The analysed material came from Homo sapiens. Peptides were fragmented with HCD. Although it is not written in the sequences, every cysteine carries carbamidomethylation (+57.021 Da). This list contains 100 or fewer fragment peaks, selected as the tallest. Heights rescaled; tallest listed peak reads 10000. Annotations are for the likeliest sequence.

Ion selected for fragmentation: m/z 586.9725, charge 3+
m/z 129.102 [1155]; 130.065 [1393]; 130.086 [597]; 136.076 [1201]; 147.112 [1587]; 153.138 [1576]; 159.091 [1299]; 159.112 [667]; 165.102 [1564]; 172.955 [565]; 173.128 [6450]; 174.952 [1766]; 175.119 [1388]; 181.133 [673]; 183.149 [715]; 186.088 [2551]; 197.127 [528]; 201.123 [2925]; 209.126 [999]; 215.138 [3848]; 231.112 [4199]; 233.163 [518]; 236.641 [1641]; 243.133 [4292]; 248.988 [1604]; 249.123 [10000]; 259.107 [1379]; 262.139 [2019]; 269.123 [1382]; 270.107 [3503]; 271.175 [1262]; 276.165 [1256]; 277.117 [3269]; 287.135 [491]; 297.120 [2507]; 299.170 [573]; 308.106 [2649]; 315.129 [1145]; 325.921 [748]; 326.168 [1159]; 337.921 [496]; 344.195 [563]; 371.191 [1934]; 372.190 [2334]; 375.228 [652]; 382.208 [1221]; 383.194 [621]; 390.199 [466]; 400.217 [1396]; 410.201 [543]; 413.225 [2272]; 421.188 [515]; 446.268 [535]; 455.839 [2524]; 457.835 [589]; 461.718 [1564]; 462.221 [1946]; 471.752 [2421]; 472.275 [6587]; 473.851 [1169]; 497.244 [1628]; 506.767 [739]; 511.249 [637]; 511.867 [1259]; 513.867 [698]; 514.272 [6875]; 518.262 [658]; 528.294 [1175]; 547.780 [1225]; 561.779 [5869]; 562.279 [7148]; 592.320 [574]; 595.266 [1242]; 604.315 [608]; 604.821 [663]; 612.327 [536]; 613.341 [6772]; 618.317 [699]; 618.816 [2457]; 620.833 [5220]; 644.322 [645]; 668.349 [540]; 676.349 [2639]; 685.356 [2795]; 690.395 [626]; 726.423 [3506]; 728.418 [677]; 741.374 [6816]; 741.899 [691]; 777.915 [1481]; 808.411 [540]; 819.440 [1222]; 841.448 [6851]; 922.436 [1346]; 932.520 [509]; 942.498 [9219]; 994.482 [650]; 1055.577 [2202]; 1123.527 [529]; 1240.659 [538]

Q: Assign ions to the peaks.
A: 175.119 is y1 +R; 276.165 is y2 +T; 413.225 is y3 +H; 514.272 is y4 +T; 613.341 is y5 +V; 726.423 is y6 +I; 841.448 is y7 +D; 942.498 is y8 +T; 471.752 is y8++; 1055.577 is y9 +L; 528.294 is y9++; 592.320 is y11++ +GA; 1240.659 is y12 +G; 620.833 is y12++; 685.356 is y13++ +E; 741.899 is y14++ +L; 277.117 is b2 +EF; 390.199 is b3 +L; 497.244 is y4-NH3; 612.327 is y12-NH3++; 676.349 is y13-H2O++; 259.107 is b2-H2O; 372.190 is b3-H2O; 249.123 is a2; 186.088 is int. GGA; 299.170 is int. GGAL; 315.129 is int. EGGA

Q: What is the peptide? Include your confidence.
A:
#1 EFLEGGALTDIVTHTR	99%

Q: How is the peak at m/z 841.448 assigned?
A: It is y7 at m/z 841.448: the last 7 residues (DIVTHTR), charge 1+.